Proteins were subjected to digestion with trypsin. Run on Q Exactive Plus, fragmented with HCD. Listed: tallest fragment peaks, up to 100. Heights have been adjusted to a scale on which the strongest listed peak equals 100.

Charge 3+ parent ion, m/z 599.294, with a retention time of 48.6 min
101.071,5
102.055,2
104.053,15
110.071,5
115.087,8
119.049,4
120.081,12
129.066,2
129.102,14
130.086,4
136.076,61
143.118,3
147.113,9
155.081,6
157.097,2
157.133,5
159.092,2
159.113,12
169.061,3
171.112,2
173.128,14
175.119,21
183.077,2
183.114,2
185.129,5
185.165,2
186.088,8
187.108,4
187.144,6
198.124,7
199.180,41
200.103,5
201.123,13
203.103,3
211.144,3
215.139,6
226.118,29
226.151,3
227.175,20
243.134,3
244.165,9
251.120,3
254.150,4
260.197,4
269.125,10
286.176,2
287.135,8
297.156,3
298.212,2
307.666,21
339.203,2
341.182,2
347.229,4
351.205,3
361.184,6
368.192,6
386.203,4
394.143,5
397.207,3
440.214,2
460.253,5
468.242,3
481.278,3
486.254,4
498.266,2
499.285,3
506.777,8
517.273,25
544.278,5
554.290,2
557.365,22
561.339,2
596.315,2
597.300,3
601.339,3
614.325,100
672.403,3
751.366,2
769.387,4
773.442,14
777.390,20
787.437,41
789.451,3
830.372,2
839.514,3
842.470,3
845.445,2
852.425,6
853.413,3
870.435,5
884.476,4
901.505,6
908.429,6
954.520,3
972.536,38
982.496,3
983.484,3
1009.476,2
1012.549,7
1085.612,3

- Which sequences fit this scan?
  ANTVLSGGSTM(ox)FPGVADR
Est. probability: 99%
Other possibilities: none in contention

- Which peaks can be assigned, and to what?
  175.119	y1+
361.184	y3+
460.253	y4+
517.273	y5+
614.325	y6+
307.666	y6++
908.429	y8+
1009.476	y9+
186.088	b2+
287.135	b3+
386.203	b4+
499.285	b5+
596.315	y6-H2O+
597.300	y6-NH3+
169.061	b2-NH3+
269.125	b3-H2O+
368.192	b4-H2O+
481.278	b5-H2O+
769.387	b9-H2O+
870.435	b10-H2O+
254.150	int(PGV)
440.214	int(PGVAD)
104.053	imm(M)
120.081	imm(F)

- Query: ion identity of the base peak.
  The peak at m/z 614.325 is assigned to y6+, which represents the last 6 residues (PGVADR), charge 1+.

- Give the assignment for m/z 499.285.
  It is b5+ at m/z 499.285: the first 5 residues (ANTVL), charge 1+.

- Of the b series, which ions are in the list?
  b2, b3, b4 and b5.

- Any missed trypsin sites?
  The peptide contains none.